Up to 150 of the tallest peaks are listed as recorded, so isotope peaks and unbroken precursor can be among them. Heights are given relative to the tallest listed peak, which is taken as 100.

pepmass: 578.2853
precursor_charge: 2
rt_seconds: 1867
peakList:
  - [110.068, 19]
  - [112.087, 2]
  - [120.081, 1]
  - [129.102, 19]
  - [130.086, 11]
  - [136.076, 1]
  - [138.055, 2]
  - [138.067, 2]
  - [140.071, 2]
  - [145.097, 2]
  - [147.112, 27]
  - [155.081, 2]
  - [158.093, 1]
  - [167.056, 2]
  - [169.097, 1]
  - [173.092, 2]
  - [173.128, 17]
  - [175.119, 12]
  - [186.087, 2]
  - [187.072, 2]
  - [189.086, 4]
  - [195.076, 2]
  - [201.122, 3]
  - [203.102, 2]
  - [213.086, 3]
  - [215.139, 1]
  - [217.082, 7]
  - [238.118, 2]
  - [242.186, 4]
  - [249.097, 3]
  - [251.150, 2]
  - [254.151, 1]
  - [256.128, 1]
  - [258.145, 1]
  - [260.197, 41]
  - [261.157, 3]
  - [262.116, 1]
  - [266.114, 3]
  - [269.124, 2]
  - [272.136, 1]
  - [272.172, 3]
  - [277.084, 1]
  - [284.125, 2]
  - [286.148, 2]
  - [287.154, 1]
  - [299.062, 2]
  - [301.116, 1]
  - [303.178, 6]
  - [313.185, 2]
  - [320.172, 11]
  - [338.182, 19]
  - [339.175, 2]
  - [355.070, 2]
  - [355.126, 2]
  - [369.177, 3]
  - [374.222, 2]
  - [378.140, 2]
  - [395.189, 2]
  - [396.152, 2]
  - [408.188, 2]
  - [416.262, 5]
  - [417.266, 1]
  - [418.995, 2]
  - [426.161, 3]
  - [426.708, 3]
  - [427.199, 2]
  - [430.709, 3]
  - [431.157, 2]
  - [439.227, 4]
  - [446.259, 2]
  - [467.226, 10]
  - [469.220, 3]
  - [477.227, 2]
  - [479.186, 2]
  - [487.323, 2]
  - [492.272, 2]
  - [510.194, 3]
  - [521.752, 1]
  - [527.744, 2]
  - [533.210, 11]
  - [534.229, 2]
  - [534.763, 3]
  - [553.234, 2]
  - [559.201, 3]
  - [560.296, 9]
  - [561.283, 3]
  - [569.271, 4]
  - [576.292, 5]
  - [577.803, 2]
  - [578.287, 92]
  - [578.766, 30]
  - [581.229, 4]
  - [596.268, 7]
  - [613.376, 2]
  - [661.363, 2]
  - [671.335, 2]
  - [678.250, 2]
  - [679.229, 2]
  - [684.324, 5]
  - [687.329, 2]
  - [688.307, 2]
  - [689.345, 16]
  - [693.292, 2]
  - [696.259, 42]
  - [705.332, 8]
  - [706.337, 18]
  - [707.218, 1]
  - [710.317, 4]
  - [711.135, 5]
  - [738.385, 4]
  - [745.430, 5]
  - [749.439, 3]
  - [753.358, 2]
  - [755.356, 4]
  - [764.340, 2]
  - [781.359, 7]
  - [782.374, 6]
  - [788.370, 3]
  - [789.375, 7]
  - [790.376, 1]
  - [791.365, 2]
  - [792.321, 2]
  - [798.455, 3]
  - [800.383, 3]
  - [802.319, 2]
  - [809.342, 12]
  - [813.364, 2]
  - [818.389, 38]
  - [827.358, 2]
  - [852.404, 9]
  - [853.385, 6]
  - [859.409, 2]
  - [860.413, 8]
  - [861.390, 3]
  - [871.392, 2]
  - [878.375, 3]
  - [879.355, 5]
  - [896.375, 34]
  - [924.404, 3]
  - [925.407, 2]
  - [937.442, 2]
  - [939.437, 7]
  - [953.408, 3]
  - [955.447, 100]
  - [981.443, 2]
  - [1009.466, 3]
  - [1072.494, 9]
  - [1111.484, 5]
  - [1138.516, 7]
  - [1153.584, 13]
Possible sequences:
1. SLHEENADLK (very strong, 99%)
Modified residues: none
Molecular formula: C48H78N14O19
Mass error: -0.6 ppm
Intensity explained: 53%
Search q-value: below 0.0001
Marked peaks: 147.112 (y1+); 260.197 (y2+); 446.259 (y4+); 560.296 (y5+); 689.345 (y6+); 818.389 (y7+); 955.447 (y8+); 534.763 (y9++); 201.122 (b2+); 338.182 (b3+); 467.226 (b4+); 596.268 (b5+); 710.317 (b6+); 781.359 (b7+); 896.375 (b8+); 1009.466 (b9+); 129.102 (y1-H2O+); 130.086 (y1-NH3+); 242.186 (y2-H2O+); 671.335 (y6-H2O+); 800.383 (y7-H2O+); 937.442 (y8-H2O+); 469.220 (y8-H2O++); 320.172 (b3-H2O+); 693.292 (b6-NH3+); 878.375 (b8-H2O+); 879.355 (b8-NH3+); 173.128 (a2+); 439.227 (a4+); 753.358 (a7+); 578.287 (prec++); 158.093 (internal NA-CO); 186.087 (internal NA); 187.072 (internal AD); 251.150 (internal LH); 301.116 (internal NAD); 378.140 (internal HEE-H2O); 396.152 (internal HEE); 510.194 (internal HEEN)

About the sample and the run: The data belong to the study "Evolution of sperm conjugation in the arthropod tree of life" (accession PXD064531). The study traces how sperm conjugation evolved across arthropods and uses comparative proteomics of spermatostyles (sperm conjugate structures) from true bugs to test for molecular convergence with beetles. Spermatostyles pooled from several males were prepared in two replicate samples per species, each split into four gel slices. Sample conditions: organism: Cuerna striata; material: spermatostyles (pooled from several males); extract: SDS-PAGE gel slice, in-gel tryptic digest; fraction: gel slice 2. Enzymatic digestion was performed using trypsin. Acquired on Orbitrap Fusion Lumos.